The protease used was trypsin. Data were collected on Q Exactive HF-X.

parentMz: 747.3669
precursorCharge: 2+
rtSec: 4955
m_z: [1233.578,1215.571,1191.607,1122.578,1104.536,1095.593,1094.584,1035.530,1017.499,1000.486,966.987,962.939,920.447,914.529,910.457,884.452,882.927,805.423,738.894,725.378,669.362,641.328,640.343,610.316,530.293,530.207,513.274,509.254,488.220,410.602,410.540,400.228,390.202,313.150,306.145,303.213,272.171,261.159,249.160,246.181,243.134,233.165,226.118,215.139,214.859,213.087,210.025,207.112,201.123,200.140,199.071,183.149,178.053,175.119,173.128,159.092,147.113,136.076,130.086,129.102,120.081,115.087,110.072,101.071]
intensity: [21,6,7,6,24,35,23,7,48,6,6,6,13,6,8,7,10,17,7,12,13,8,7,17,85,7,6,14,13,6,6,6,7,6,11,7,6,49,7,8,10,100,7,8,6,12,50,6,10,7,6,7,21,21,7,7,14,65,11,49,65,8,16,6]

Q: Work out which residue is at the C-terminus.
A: Lysine, i.e. K.

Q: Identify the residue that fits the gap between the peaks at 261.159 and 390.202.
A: The observed gap, 129.043, agrees with the residue mass of glutamate (E), 129.043.

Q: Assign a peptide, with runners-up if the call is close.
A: FLESPDFQPNTAK (prob. 0.99)

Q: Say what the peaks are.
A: {"Imm-Q": 101.071, "Imm-F": 120.081, "y(1)-H2O": 129.102, "y(1)-NH3": 130.086, "y(1)": 147.113, "y(2)-H2O": 200.140, "y(2)-NH3": 201.123, "internal PD": 213.087, "internal LE-CO": 215.139, "internal QP": 226.118, "a(2)": 233.165, "internal LE": 243.134, "b(2)": 261.159, "internal PNT": 313.150, "b(3)": 390.202, "y(9)^2": 509.254, "y(5)": 530.293, "y(6)-H2O": 640.343, "y(6)-NH3": 641.328, "y(7)": 805.423, "y(8)": 920.447, "y(9)": 1017.499, "y(10)": 1104.536, "y(11)-H2O": 1215.571, "y(11)": 1233.578}

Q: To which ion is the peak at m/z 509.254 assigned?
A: m/z 509.254 represents y(9)^2, namely the last 9 residues (PDFQPNTAK), charge 2+.

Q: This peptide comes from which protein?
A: Serine/threonine protein phosphatase 2A regulatory subunit (DPMN_096078, A0A9D4L8K3, Dreissena polymorpha), residues 204 to 216.

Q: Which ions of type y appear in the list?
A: y1, y5, y7, y8, y9, y10 and y11.

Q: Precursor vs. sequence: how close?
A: m/z (calc) = 747.3672; error = -0.4 ppm.